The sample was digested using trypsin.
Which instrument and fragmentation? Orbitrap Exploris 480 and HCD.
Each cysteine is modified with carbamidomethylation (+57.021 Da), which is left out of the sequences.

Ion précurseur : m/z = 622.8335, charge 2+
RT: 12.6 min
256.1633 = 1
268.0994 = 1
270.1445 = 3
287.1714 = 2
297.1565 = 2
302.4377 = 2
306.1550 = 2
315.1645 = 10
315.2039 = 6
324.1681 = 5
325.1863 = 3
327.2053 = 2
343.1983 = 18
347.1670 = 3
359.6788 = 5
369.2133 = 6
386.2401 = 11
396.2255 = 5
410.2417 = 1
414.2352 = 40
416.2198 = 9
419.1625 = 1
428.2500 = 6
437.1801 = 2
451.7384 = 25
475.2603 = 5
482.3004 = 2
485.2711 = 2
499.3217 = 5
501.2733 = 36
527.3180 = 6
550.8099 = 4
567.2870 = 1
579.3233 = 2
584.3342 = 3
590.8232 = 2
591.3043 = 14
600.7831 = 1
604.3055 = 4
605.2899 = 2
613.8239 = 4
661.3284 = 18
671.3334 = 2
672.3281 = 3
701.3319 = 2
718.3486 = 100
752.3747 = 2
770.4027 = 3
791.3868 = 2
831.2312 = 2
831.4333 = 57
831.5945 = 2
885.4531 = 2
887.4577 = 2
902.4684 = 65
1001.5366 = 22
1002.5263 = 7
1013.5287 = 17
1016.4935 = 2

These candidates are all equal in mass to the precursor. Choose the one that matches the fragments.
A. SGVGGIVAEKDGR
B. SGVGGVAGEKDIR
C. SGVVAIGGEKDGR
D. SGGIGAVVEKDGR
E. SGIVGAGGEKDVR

Selected: C, SGVVAIGGEKDGR.

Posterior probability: 99%
Marked peaks: 347.1670: y(3), 475.2603: y(4), 604.3055: y(5), 661.3284: y(6), 718.3486: y(7), 359.6788: y(7)++, 831.4333: y(8), 416.2198: y(8)++, 902.4684: y(9), 451.7384: y(9)++, 1001.5366: y(10), 501.2733: y(10)++, 550.8099: y(11)++, 579.3233: y(12)++, 343.1983: b(4), 414.2352: b(5), 527.3180: b(6), 584.3342: b(7), 770.4027: b(9), 1013.5287: b(11), 885.4531: y(9)-NH3, 325.1863: b(4)-H2O, 396.2255: b(5)-H2O, 315.2039: a(4), 386.2401: a(5), 499.3217: a(6), 613.8239: p-H2O++, 256.1633: int. GVV, 297.1565: int. GEK-H2O, 315.1645: int. GEK, 327.2053: int. GVVA